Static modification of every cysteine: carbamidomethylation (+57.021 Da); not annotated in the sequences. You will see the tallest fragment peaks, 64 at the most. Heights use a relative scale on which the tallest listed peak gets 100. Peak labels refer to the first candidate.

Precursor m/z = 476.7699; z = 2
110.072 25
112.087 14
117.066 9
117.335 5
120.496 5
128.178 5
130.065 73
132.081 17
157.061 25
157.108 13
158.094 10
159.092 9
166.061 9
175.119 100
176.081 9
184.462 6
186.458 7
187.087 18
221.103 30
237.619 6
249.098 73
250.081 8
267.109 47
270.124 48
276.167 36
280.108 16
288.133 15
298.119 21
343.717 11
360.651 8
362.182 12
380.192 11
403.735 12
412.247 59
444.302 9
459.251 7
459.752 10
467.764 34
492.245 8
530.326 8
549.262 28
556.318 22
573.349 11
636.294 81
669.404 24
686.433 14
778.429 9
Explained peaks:
y1: 175.12
b2-H2O: 249.10
y6(2+): 412.25
b2: 267.11
p-H2O(2+): 467.76
Imm-H: 110.07
y5-NH3: 669.40
y4-NH3: 556.32
y5: 686.43
Imm-R-NH3: 112.09
y1-H2O: 157.11
b3-H2O: 362.18
y6-NH3(2+): 403.74
b3: 380.19
y5(2+): 343.72
y4: 573.35
y1-NH3: 158.09
y3: 444.30
b6: 778.43
Top candidate: EHIELRR (95%)
Formula: C40H69N15O12; Monoisotopic mass: 951.5250 Da; Share of listed intensity explained: 49%; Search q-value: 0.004; Observed mass: 951.525 Da

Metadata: Source organism: Salmo salar. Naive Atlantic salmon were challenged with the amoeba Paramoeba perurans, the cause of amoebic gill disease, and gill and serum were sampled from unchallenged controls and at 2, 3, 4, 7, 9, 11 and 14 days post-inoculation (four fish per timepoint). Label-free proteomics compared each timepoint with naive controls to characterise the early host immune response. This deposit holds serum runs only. Experimental condition: material: blood serum. Protein cleavage by trypsin. Instrument and fragmentation method: Q Exactive, HCD.